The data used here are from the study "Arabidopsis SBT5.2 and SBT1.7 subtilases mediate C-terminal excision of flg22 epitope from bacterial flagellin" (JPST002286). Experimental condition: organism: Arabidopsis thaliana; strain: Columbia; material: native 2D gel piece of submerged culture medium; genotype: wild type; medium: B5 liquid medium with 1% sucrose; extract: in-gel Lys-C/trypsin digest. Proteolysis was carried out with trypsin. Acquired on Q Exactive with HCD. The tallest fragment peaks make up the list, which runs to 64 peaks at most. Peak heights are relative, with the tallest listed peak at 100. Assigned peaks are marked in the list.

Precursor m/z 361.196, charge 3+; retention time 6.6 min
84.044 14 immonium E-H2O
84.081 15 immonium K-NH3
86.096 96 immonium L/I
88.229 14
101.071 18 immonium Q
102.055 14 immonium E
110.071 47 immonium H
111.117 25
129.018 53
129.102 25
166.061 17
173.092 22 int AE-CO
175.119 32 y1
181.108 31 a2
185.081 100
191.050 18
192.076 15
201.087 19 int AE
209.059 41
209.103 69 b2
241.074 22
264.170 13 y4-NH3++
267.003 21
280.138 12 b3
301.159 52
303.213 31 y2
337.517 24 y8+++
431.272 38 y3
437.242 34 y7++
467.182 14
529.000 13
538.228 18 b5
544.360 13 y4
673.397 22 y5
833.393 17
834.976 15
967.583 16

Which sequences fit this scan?
AHAEEIQKR (99%)